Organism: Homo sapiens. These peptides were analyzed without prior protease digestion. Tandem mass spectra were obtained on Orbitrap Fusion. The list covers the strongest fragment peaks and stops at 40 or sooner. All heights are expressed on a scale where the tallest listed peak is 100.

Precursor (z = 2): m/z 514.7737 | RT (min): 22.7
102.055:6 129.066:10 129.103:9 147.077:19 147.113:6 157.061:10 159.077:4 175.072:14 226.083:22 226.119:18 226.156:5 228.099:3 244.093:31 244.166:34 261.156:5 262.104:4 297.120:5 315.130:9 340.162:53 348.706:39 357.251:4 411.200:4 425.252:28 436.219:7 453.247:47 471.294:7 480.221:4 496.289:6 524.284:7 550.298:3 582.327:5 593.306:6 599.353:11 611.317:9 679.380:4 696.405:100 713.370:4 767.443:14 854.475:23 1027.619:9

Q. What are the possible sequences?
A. SSSAPQNIPK
Certainty: confident

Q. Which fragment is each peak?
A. 129.103 (y1-H2O), 147.077 (a2), 147.113 (y1), 157.061 (b2-H2O), 159.077 (SA internal), 175.072 (b2), 226.119 (PQ internal), 226.156 (y2-H2O), 244.093 (b3-H2O), 244.166 (y2), 262.104 (b3), 315.130 (b4-H2O), 340.162 (PQN internal), 348.706 (y6 2+), 357.251 (y3), 411.200 (APQN internal), 453.247 (PQNI internal), 471.294 (y4), 550.298 (PQNIP internal), 582.327 (y5-NH3), 599.353 (y5), 679.380 (y6-NH3), 696.405 (y6), 767.443 (y7), 854.475 (y8)

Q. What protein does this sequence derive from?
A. Enhancer of mRNA-decapping protein 3 (EDC3, Q96F86), residues 110 to 119.

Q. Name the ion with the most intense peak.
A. The annotation at m/z 696.405 is y6, which stands for the last 6 residues (PQNIPK), charge 1+.

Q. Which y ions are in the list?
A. y1, y2, y3, y4, y5, y6, y7 and y8.